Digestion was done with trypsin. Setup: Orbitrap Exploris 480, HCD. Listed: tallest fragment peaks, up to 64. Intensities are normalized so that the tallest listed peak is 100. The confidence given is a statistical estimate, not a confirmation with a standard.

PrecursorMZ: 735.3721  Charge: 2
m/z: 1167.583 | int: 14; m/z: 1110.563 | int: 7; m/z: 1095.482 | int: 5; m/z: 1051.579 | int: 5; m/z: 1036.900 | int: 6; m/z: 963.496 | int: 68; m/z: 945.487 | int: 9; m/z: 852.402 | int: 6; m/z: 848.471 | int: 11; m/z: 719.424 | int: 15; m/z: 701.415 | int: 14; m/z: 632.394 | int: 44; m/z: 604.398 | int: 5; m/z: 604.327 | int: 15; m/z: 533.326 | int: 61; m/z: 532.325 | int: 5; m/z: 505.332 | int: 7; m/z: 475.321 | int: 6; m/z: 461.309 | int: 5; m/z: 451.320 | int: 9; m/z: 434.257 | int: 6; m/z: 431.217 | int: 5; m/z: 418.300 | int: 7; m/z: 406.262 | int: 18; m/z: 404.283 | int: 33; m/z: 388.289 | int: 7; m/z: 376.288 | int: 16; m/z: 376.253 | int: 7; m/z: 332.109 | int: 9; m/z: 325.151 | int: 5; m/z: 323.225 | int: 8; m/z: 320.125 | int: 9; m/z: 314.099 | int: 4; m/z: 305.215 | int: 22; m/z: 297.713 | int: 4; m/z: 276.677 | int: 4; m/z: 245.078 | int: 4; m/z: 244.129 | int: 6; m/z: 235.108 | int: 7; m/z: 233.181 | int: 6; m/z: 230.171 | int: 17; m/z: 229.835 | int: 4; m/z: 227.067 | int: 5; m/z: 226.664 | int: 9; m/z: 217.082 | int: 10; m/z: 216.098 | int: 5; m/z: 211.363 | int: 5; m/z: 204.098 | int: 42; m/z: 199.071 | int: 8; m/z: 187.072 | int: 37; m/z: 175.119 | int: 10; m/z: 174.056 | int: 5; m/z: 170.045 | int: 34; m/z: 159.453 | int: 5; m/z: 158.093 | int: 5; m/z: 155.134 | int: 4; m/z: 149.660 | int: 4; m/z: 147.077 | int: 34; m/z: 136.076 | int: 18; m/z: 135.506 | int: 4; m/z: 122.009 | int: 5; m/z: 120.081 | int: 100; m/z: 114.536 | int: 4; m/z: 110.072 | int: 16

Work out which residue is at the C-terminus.
Q, that is, glutamine.

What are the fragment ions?
147.077 y1; 204.098 y2; 404.283 b1; 533.326 b2; 632.394 b3; 719.424 b4; 848.471 b5; 963.496 b6; 1110.563 b7; 1167.583 b8; 187.072 y2-17; 701.415 b4-18; 945.487 b6-18; 376.288 a1; 505.332 a2; 604.398 a3; 199.071 int SE-18; 217.082 int SE; 227.067 int ED-18; 245.078 int ED; 314.099 int SED-18; 320.125 int DFG; 332.109 int SED; 120.081 imm(F); 305.215 cleaved tag

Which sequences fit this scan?
[TMTpro]-VEVSEDFGVGQ
Match confidence: confident

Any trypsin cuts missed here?
Zero missed sites.

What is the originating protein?
Cadherin-1 (CDH1, P12830), residues 493 to 503.

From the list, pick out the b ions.
b1, b2, b3, b4, b5, b6, b7 and b8.